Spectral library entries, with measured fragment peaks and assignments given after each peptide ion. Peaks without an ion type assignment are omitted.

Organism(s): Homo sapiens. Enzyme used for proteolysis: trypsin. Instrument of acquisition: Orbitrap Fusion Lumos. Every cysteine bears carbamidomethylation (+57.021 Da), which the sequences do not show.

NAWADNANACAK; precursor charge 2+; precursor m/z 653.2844
[129.102 11][y1-H2O]  [130.086 5][y1-NH3]
[147.113 10][y1]  [158.092 40][a2]
[159.092 86][W immonium]  [186.087 20][b2]
[218.149 5][y2]  [230.129 9][int AW-CO]
[258.124 12][int AW]  [355.141 8][b3-NH3]
[372.167 39][b3]  [378.181 18][y3]
[443.202 7][b4]  [449.218 16][y4]
[546.237 5][y5-NH3]  [552.233 11][y10-NH3++]
[563.260 18][y5]  [634.298 15][y6]
[726.287 4][b7-NH3]  [748.341 22][y7]
[846.343 7][y8-NH3]  [863.368 51][y8]
[917.384 8][y9-NH3]  [934.404 100][y9]
[1120.482 31][y10]
Confidence: 99%